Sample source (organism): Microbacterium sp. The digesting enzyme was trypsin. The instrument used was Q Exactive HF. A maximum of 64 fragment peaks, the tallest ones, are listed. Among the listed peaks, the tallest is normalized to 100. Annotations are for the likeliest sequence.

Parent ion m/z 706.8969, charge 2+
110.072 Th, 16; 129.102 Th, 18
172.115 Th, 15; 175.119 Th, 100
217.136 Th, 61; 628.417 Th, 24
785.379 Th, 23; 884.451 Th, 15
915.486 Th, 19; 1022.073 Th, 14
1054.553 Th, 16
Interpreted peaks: 175.119 [y1 +R]; 628.417 [y6]; 915.486 [y9 +GDD]; 785.379 [b7]; 884.451 [b8 +V]; 1054.553 [b10 +VA]
Putative IDs:
  LLDRGDDVVALAR (confidence 90%)
Modified residues: none
Intensity explained: 61%
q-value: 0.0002